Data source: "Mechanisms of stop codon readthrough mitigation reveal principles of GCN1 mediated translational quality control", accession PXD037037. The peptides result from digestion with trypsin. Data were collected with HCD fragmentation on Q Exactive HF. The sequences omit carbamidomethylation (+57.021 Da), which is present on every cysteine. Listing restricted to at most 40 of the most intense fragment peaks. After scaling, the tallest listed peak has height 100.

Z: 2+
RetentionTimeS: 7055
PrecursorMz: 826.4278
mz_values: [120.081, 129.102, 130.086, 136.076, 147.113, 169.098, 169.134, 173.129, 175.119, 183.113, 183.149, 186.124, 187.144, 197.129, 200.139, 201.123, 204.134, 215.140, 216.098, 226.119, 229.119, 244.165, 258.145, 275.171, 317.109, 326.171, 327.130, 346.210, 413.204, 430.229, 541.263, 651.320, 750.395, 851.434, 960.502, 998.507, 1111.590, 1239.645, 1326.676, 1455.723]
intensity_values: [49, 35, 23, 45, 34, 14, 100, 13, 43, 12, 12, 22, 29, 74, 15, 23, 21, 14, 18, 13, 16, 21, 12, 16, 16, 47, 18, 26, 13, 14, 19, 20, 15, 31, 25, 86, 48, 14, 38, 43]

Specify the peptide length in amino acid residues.
Residues: 14.

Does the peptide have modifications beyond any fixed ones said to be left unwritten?
No.

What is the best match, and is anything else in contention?
PVESQIFTVNSQFR
P(correct): 99%

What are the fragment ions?
a(2)	169.134
y(8)	998.507
b(2)	197.129
Imm-F	120.081
y(9)	1111.590
b(3)	326.171
y(1)	175.119
y(12)	1455.723
y(11)	1326.676
y(7)	851.434
int TV	201.123
y(5)	651.320
b(5)	541.263
int SQ	216.098
int VE	229.119
y(6)	750.395
y(10)	1239.645
b(4)	413.204
int TV-CO	173.129
int TV-H2O	183.113

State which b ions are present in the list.
b2, b3, b4 and b5.